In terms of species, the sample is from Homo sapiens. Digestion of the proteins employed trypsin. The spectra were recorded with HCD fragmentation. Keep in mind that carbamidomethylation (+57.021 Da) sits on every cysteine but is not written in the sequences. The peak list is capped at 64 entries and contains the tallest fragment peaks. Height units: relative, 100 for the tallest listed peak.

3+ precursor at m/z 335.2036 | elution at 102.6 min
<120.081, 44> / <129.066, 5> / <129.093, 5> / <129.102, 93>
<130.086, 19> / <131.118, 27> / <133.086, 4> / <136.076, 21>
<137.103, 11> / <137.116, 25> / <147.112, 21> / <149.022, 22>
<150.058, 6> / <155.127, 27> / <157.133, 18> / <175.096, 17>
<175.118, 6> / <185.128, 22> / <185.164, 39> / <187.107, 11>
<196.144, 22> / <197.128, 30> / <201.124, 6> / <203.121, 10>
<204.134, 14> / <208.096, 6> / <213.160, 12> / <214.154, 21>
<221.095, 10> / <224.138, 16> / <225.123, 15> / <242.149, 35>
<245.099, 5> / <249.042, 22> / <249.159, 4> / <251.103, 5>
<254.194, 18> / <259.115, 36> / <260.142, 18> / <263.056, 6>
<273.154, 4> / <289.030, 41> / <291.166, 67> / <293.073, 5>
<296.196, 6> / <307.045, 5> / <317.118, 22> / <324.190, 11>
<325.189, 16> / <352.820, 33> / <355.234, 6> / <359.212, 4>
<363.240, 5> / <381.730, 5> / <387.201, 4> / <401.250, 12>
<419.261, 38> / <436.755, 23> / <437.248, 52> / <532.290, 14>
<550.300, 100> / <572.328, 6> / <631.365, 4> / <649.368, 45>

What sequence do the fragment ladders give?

The neutral mass calculated from the precursor m/z 335.2036 and charge 3+ is 1002.589 Da.

y series from the C-terminal end, starting value H2O + H+ (19.018):
y1 147.112: +128.094 = K
y2 204.134: +57.022 = G
y3 291.166: +87.032 = S
y4 419.261: +128.095 = K
y5 550.300: +131.039 = M
y6 649.368: +99.068 = V
How far from the last y ion to MH+? 354.23 = a gap, not read here

Start at 1.007 (a proton) and follow the b series from the N-terminus:
b2 242.149: +241.142 = a gap that fits L/I + Q (order open)
b3 355.234: +113.085 = L/I

Putting the steps together: [241.142]LVMKSGK. This is not a full sequence. L is written for L/I.

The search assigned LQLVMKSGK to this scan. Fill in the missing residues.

241.142 = LQ (calculated 241.143)
Total: 1002.590 Da calculated, 1002.589 Da from the precursor.

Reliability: confident
Fragment annotation:
147.112 y(1) +K
204.134 y(2) +G
291.166 y(3) +S
419.261 y(4) +K
550.300 y(5) +M
649.368 y(6) +V
325.189 y(6)++
381.730 y(7)++ +L
242.149 b(2) +LQ
355.234 b(3) +L
129.102 y(1)-H2O
130.086 y(1)-NH3
187.107 y(2)-NH3
273.154 y(3)-H2O
401.250 y(4)-H2O
532.290 y(5)-H2O
631.365 y(6)-H2O
436.755 y(8)-H2O++
437.248 y(8)-NH3++
224.138 b(2)-H2O
225.123 b(2)-NH3
214.154 a(2)
185.164 int. LV-CO
213.160 int. LV
260.142 int. MK
359.212 int. VMK